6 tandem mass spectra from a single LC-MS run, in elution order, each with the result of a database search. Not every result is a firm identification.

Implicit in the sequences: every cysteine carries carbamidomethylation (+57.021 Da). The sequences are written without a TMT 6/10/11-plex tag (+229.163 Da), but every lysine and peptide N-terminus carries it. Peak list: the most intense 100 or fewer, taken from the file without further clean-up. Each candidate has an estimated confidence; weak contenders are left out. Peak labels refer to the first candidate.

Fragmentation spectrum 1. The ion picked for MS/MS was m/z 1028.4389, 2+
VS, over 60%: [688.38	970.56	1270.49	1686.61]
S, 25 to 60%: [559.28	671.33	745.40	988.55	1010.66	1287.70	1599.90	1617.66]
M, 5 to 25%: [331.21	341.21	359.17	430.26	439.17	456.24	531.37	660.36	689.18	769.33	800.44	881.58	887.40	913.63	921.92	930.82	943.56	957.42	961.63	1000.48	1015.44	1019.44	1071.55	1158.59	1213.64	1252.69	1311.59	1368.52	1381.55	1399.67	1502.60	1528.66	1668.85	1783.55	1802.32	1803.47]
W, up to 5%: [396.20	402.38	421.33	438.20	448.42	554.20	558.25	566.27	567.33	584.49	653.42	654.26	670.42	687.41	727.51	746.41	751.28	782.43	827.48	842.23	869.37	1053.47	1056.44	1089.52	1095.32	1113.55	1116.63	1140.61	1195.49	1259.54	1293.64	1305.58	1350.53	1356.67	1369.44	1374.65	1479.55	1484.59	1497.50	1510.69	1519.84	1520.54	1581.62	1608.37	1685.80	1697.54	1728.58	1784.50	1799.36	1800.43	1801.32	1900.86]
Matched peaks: a1 (331.21), y3-H3PO4 (341.21), b1 (359.17), a2 (402.38), b2 (430.26), y3 (439.17), y4-H3PO4 (456.24), a3 (531.37), y4 (554.20), b3 (559.28), a4 (660.36), b4-H2O (670.42), y6-H3PO4 (671.33), b4 (688.38), b5 (745.40), b5 isotope (746.41), y6-H2O (751.28), y6 (769.33), y7-H3PO4 (800.44), y8-H3PO4 (887.40), b7 (943.56), b8 (1000.48), y10-H3PO4 (1015.44), precursor-H2O^2 (1019.44), b9-H2O (1053.47), y9 (1056.44), b9 (1071.55), y10 (1113.55), y11-H3PO4 (1116.63), b10-H2O (1140.61), b10 (1158.59), y12-H3PO4 (1213.64), y13-H3PO4 (1270.49), b11 (1287.70), y12 (1311.59), y13-H2O (1350.53), b12-H2O (1356.67), y13 (1368.52), y13 isotope (1369.44), b12 (1374.65), y14-H3PO4 (1399.67), y14-H2O (1479.55), b13-H2O (1484.59), y14 (1497.50), b13 (1502.60), y15-H3PO4 (1528.66), b14 (1617.66), b15-H3PO4 (1686.61), y16 (1697.54)
Suggested sequence: EAEEGPTGASESQDS[Phospho]PR
Probability correct: 0.99

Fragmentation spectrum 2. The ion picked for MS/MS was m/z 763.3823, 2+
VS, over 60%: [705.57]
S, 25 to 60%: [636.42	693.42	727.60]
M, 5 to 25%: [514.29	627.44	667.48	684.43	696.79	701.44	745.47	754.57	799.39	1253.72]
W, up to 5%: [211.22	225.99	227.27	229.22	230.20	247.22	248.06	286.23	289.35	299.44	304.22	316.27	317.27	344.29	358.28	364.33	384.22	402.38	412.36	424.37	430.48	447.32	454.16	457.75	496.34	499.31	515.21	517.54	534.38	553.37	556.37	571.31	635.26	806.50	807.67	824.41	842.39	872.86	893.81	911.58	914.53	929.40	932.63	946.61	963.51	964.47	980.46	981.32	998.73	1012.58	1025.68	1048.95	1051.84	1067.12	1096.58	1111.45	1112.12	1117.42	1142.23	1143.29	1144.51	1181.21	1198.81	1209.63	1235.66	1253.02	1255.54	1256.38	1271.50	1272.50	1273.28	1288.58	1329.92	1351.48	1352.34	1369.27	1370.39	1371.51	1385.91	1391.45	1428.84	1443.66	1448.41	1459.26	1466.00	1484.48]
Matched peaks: b1 (317.27), b2 (430.48), b3-H2O (499.31), y4 (514.29), y4 isotope (515.21), b10-H3PO4^2 (627.44), b4 (684.43), b5-H3PO4 (701.44), y6 (727.60), precursor-H2O^2 (754.57), b5 (799.39), b7-H3PO4 (914.53), b10-H3PO4 (1253.72)
Suggested sequence: SISS[Phospho]DGRPLER
Probability correct: 0.60
Other candidates: SIS[Phospho]SDGRPLER - 0.35
Too few site-determining ions to place the modification firmly.

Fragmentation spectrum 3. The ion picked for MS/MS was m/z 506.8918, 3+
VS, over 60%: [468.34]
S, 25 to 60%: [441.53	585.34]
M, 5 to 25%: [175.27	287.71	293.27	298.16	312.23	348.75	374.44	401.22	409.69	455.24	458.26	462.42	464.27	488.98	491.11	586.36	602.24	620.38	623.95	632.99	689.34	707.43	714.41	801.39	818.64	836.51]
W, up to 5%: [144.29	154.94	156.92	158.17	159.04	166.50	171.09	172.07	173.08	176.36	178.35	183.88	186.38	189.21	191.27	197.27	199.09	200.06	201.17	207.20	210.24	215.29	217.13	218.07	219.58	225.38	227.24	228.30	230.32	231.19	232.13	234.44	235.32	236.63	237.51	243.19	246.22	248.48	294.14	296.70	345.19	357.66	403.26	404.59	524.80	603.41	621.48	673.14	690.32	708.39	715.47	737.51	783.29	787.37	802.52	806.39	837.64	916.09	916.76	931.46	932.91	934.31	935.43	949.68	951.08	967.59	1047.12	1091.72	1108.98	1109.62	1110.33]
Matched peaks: y1 (175.27), y3^2 (236.63), y4^2 (293.27), y2 (312.23), y5-H2O^2 (348.75), y5^2 (357.66), y6^2 (401.22), b5^2 (403.26), y3-NH3 (455.24), y4 (585.34), y4 isotope (586.36), y9^2 (602.24), b4-H3PO4 (620.38), b4-H3PO4 isotope (621.48), b9-H3PO4^2 (623.95), b5-H3PO4 (707.43), b5-H3PO4 isotope (708.39), y5 (714.41), y5 isotope (715.47), y6 (801.39), y6 isotope (802.52), b6-H3PO4 (836.51), b6-H3PO4 isotope (837.64), b6 (934.31), b6 isotope (935.43)
Suggested sequence: SSS[Phospho]FSELCHR
Probability correct: 0.55
Other candidates: SS[Phospho]SFSELCHR - 0.25; S[Phospho]SSFSELCHR - 0.15
Too few site-determining ions to place the modification firmly.

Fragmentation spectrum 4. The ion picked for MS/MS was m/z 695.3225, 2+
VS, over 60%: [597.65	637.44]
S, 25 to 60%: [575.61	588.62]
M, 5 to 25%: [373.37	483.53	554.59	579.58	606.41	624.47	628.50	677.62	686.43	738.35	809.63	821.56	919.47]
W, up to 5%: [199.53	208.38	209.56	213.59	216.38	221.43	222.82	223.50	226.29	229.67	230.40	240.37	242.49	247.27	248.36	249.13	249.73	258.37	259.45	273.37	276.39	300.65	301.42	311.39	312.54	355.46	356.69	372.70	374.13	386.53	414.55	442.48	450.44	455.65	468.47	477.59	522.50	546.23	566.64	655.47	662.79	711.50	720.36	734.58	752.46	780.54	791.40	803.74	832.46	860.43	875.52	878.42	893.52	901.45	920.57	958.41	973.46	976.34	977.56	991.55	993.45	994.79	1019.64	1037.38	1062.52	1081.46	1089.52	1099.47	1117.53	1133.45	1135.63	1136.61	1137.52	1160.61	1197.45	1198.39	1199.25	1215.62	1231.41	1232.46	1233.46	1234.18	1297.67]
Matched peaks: b1 (301.42), y3 (373.37), b2 (414.55), b3-H3PO4 (483.53), b4-H3PO4 (554.59), a4 or y5-NH3 (624.47), precursor-H2O^2 (686.43), y7-H3PO4 (711.50), y6 (738.35), y7 (809.63), b7-H3PO4 (919.47), b7-H3PO4 isotope (920.57)
Suggested sequence: AIS[Phospho]APTS[Phospho]PTR
Probability correct: 0.95
Other candidates: AIS[Phospho]APT[Phospho]SPTR - 0.05
Too few site-determining ions to place the modification firmly.

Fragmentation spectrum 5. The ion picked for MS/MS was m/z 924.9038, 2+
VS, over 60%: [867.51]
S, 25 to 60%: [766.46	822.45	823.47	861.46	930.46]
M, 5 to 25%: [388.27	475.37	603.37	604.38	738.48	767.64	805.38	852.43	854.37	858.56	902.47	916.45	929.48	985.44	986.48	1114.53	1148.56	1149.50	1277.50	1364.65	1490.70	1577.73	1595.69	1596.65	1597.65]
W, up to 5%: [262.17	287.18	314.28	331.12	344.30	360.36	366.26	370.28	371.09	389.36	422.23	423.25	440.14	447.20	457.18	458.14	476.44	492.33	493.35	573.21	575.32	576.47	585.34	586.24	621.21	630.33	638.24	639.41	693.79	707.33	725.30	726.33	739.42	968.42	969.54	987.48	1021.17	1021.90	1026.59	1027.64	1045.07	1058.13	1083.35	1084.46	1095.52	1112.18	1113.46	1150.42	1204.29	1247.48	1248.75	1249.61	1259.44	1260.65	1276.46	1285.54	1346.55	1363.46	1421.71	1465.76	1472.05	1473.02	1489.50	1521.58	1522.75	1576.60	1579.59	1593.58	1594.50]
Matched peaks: b3 (475.37), b3 isotope (476.44), y5 (573.21), b4 (603.37), y6-H3PO4 (638.24), y6-H3PO4 isotope (639.41), y7-H3PO4 (725.30), a5 (738.48), b5 (766.46), y7-H2O (805.38), y8-H3PO4 (822.45), y8-H2O (902.47), b6 (929.48), y9-H3PO4 (985.44), b8 (1113.46), y10-H3PO4 (1148.56)
Suggested sequence: GTSQYYPSYSGS[Phospho]SR
Probability correct: 0.60
Other candidates: GTSQYYPSYS[Phospho]GSSR - 0.25; GTSQYYPSYSGSS[Phospho]R - 0.10
Too few site-determining ions to place the modification firmly.

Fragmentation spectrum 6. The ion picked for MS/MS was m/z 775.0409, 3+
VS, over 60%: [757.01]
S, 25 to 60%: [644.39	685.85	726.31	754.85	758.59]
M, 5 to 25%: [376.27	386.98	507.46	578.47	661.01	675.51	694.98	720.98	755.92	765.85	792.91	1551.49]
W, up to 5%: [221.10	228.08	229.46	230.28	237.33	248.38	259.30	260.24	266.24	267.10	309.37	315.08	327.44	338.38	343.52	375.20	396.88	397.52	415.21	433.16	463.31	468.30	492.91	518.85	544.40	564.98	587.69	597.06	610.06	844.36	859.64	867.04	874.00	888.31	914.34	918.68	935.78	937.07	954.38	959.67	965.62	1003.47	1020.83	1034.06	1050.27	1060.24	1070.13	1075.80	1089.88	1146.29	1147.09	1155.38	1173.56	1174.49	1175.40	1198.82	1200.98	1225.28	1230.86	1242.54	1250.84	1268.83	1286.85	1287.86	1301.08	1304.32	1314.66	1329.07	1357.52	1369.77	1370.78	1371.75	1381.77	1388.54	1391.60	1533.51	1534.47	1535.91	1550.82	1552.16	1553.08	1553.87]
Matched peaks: y1 (376.27), y5^2 (386.98), y6^2 (468.30), y2 (507.46), y3 (578.47), b8^2 (587.69), b9^2 (644.39), y10^2 (661.01), y4 (675.51), b10-H2O^2 (685.85), b10^2 (694.98), b9 (1287.86), b10-H2O (1370.78), b10-H2O isotope (1371.75)
Suggested sequence: GQESEY[Phospho]GNITYPPAMK
Probability correct: 0.80
Other candidates: GQES[Phospho]EYGNITYPPAMK - 0.20
Too few site-determining ions to place the modification firmly.

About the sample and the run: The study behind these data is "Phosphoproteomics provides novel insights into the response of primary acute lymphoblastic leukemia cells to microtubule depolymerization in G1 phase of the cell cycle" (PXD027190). This sample is of Homo sapiens origin. The study asks which protein expression and phosphorylation changes follow microtubule depolymerization by vincristine in G1-phase primary acute lymphoblastic leukemia cells. Elutriated G1 cells were treated with vehicle or vincristine for 12 h, with or without palbociclib pretreatment to block death induction, in biological triplicate and measured by TMT-multiplexed phosphoproteomics and total proteomics. Recorded for this sample: strain: ALL-5 primary acute lymphoblastic leukemia cells; material: cells (G1 phase, elutriated); health: acute lymphoblastic leukemia; medium: Iscove's Modified Dulbecco's Medium with supplements; extract: phosphopeptide enriched (TiO2 and Fe-NTA). The digestion used trypsin. Source instrument: Orbitrap Fusion Lumos. Fragment masses are of low resolution, good to about 0.5 m/z.